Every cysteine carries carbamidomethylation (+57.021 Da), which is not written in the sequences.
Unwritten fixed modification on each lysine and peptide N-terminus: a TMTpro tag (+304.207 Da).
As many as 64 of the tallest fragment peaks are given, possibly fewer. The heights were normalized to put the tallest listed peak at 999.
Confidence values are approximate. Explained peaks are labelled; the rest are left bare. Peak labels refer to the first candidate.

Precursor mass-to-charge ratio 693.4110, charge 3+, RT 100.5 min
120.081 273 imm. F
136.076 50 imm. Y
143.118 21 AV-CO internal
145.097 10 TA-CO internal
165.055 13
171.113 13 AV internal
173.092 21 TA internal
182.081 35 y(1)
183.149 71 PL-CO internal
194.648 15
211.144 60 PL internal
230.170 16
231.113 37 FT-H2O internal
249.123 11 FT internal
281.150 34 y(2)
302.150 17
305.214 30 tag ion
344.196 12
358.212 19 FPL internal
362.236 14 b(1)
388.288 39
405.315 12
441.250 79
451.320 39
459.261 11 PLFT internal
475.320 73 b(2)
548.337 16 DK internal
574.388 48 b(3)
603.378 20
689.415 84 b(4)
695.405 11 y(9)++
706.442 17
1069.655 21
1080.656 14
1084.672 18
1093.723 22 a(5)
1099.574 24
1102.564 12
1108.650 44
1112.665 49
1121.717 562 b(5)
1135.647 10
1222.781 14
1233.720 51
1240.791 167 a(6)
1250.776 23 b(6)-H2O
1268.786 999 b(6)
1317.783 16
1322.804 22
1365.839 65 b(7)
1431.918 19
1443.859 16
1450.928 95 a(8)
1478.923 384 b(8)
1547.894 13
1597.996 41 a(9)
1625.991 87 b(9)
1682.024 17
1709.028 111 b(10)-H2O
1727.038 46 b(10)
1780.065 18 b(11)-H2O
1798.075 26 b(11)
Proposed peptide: GLVDKFPLFTAVY
Reliability: confident
Mods: only the fixed ones | Formula: C89[13C]14H158N16[15N]4O24 | Calculated mass: 2077.2109 Da | Precursor error: +0.1 ppm | Intensity explained: 85% | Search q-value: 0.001 | Source protein: Glycerol-3-phosphate dehydrogenase [NAD(+)], cytoplasmic (Gpd1, O35077) | Residues: 314-326 | Peptide ends: one end was not made by the enzyme

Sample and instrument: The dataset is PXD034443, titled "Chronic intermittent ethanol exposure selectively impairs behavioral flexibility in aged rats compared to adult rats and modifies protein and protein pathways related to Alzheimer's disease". Species of origin: Rattus norvegicus. Recorded for this sample: material: hippocampus; time: young adult (8 weeks old at start); tmt mix: ethanol gavage and water gavage rats; fraction: 22. The proteins were cleaved with trypsin. Data acquired on Q Exactive HF.